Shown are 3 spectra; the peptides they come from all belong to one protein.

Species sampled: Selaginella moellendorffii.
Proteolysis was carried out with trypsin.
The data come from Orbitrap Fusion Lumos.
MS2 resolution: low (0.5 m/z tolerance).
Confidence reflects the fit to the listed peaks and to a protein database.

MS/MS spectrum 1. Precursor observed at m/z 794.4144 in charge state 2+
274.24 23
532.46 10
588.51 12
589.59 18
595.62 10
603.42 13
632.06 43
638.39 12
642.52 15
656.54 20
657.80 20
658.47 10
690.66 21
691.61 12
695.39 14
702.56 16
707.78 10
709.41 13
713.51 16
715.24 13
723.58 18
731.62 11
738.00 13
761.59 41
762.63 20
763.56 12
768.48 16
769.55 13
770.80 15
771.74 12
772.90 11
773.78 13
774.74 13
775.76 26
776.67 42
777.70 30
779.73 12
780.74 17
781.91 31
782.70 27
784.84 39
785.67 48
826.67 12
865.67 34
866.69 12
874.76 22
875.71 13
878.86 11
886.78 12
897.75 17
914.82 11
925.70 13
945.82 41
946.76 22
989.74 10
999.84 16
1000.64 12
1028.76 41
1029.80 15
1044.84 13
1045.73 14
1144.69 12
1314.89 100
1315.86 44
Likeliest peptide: [Gln->pyro-Glu]-QTIPHYYLTVDVR
Assignment confidence: 95%
Fragment ions:
y2	274.24
a5	532.46
y5	589.59
y10²⁺	632.06
y6	702.56
b6	723.58
parent-H2O²⁺	785.67
y7	865.67
y7 isotope	866.69
b8	999.84
b8 isotope	1000.64
y8	1028.76
y8 isotope	1029.80
b11	1314.89
b11 isotope	1315.86

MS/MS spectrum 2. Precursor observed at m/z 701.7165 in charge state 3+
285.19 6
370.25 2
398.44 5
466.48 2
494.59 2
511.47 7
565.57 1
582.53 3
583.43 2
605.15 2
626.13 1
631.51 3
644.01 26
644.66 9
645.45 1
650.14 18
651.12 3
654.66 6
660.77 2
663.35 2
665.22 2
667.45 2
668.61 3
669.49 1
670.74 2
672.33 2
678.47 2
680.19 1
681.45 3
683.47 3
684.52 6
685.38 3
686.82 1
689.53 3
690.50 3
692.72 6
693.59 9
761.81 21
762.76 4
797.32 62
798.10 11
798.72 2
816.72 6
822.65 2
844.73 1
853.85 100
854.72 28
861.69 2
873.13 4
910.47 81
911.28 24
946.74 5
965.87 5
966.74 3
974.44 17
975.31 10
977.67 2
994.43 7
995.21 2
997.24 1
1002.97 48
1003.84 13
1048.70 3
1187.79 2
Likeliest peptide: VGQIIAITVEEQGDIDKFK
Assignment confidence: 99%
Fragment ions:
b3	285.19
b4	398.44
b5	511.47
b6	582.53
y10²⁺	605.15
y17-H2O³⁺	644.01
y17³⁺ or y5	650.14
y11²⁺	654.66
y13²⁺	761.81
y14²⁺	797.32
y7	822.65
y15²⁺	853.85
y16²⁺	910.47
y17²⁺	974.44
y18²⁺	1002.97

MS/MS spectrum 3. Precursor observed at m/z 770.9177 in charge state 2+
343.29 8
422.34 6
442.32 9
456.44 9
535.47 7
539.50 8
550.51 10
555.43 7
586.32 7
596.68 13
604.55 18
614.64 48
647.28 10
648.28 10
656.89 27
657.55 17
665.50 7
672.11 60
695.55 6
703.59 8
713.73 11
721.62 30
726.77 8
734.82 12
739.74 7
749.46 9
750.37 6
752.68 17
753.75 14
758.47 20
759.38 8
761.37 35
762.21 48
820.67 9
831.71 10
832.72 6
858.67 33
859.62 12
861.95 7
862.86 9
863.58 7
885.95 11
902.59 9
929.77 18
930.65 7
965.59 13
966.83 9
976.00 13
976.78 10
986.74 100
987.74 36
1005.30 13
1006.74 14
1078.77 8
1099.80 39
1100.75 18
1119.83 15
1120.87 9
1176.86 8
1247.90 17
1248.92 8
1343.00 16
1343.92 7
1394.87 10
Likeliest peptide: VVDGAIGAHWLGAFK
Assignment confidence: 99%
Fragment ions:
y4	422.34
b5	442.32
y5	535.47
y10²⁺	550.51
b6	555.43
y11²⁺	586.32
y12²⁺	614.64
b8-H2O	665.50
y13²⁺	672.11
y6-H2O	703.59
y6	721.62
parent-H2O²⁺	762.21
b9	820.67
y7	858.67
y7 isotope	859.62
y8	929.77
y8 isotope	930.65
y9	986.74
y9 isotope	987.74
b10	1006.74
y10	1099.80
y10 isotope	1100.75
b11	1119.83
b11 isotope	1120.87
b12	1176.86
b13	1247.90
b13 isotope	1248.92
y13	1343.00
y13 isotope	1343.92
b14	1394.87

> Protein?
Acetyltransferase component of pyruvate dehydrogenase complex (SELMODRAFT_121442, D8RIN1).

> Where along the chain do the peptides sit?
VGQIIAITVEEQGDIDKFK (91-109), QTIPHYYLTVDVR (237-249), VVDGAIGAHWLGAFK (421-435).

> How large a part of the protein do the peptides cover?
The sequence coverage is 47 of 446 residues, equal to 11%.